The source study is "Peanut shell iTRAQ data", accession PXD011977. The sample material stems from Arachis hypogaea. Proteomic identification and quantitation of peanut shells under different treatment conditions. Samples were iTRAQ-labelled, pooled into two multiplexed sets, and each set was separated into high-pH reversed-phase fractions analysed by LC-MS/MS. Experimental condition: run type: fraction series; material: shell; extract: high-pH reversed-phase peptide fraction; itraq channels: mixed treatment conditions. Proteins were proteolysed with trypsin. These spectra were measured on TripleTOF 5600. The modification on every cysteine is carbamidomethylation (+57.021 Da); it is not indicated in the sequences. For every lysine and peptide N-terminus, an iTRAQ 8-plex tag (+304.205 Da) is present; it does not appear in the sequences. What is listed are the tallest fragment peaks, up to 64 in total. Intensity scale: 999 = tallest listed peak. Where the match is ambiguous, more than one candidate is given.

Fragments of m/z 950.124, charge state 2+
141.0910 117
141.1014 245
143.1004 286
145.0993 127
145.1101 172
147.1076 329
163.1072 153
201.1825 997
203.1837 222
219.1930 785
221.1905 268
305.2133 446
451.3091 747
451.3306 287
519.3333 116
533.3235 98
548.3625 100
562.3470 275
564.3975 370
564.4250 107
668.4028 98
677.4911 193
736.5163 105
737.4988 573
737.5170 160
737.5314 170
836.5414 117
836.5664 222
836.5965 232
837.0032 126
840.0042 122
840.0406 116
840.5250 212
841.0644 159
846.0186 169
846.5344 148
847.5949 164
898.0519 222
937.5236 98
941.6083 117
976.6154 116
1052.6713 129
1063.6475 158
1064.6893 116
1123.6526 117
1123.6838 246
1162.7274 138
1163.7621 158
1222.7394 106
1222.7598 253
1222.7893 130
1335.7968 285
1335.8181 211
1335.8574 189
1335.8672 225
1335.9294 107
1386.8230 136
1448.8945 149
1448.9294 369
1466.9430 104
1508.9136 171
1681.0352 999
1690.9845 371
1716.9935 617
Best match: KVSEAVILK
Assignment confidence: almost certain, 99%
Molecular formula: C66[13C]21H155N20[15N]3O22
Monoisotopic mass: 1898.2333 Da
Share of listed intensity explained: 23%
Backbone bonds with an ion: 8 of 8
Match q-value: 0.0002
Residues whose order the peaks leave open: none
Fragment ions: 305.21 whole tag; 562.35 b5^2+; 564.40 y2; 677.49 y3; 737.52 b1; 836.57 b2; 847.59 y5; 941.61 parent-NH3^2+; 976.62 y6; 1052.67 b4; 1063.65 y7; 1123.68 b5; 1162.73 y8; 1222.76 b6; 1335.86 b7; 1448.93 b8